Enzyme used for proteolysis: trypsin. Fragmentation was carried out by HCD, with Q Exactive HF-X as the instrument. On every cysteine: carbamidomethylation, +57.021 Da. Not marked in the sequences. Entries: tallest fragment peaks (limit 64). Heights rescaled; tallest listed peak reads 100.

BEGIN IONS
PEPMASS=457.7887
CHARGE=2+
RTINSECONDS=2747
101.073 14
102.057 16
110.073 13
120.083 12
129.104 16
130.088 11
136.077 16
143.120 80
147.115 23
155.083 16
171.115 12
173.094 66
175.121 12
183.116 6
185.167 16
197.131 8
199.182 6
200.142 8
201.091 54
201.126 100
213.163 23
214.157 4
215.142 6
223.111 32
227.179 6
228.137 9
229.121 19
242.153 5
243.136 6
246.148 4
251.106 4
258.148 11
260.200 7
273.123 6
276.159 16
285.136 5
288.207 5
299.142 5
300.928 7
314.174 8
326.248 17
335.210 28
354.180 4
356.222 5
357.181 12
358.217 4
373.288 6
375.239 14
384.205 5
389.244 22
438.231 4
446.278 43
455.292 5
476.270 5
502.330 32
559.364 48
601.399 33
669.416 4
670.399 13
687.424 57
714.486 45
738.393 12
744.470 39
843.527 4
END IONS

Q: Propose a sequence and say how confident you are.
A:
1. AEIVLLEK (confidence 0.99)

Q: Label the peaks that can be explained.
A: 102.06 imm E; 129.10 y_1-H2O; 130.09 y_1-NH3; 147.12 y_1; 173.09 a_2; 201.09 b_2; 258.15 y_2-H2O; 276.16 y_2; 314.17 b_3; 326.25 IVL internal; 356.22 LLE internal; 389.24 y_3; 455.29 EIVL internal; 502.33 y_4; 601.40 y_5; 714.49 y_6; 843.53 y_7
Likely co-fragmented peptide: DIQLASLR [z=2] - 175.12 y_1; 229.12 b_2; 288.21 y_2; 357.18 b_3; 375.24 y_3; 446.28 y_4; 559.36 y_5; 687.42 y_6